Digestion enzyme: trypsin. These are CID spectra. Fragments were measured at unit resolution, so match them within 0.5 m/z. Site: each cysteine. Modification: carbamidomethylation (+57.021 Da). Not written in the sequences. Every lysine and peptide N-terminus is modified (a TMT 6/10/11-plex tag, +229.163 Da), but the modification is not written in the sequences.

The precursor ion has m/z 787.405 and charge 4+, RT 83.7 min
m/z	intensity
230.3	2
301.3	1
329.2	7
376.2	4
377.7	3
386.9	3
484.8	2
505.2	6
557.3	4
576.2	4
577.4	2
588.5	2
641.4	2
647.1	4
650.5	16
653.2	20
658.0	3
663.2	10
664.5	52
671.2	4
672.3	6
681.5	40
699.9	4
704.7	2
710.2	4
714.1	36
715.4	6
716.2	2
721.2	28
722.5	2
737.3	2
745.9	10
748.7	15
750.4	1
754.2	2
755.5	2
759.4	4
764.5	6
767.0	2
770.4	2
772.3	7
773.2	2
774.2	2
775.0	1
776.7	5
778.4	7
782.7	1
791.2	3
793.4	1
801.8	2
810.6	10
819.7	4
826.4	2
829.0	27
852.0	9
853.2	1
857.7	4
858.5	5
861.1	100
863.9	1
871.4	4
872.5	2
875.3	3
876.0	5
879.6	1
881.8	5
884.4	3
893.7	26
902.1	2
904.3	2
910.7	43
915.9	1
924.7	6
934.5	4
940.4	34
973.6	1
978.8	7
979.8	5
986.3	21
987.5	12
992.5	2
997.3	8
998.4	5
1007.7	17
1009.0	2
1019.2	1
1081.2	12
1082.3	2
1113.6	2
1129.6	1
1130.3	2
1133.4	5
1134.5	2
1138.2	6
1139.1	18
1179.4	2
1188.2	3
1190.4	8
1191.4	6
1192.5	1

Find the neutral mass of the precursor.
A neutral mass of 3145.591 Da follows from (m/z − 1.00728) × 4.

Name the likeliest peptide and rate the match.
VPMNTVDFGHVTEEWRDLQSAEK
Conf.: 99%

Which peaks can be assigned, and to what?
376.2 is y1, 505.2 is y2, 576.2 is y3, 663.2 is y4, 791.2 is y5, 904.3 is y6, 681.5 is y9²⁺, 745.9 is y10²⁺, 810.6 is y11²⁺, 861.1 is y12²⁺, 910.7 is y13²⁺, 978.8 is y14²⁺, 1007.7 is y15²⁺, 1081.2 is y16²⁺, 721.2 is y16³⁺, 1188.2 is y18²⁺, 940.4 is y22³⁺, 329.2 is b1, 557.3 is b3, 671.2 is b4, 772.3 is b5, 871.4 is b6, 1133.4 is b8, 1190.4 is b9, 664.5 is b10²⁺, 714.1 is b11²⁺, 829.0 is b13²⁺, 893.7 is b14²⁺, 754.2 is b5-H2O, 653.2 is b4-H2O or y14³⁺, 986.3 is b7 or b15²⁺, 773.2 is b5 13C, 872.5 is b6 13C, 1134.5 is b8 13C, 1191.4 is b9 13C

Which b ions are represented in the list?
b1, b3, b4, b5, b6, b8, b9, b10, b11, b13 and b14.

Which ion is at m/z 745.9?
That's y10²⁺ at m/z 745.9, in other words the last 10 residues (EWRDLQSAEK), charge 2+.

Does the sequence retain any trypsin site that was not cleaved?
Missed cleavages: 1; C-terminal to R16.

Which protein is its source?
Synaptotagmin-1 (Syt1, P46096), residues 245 to 267.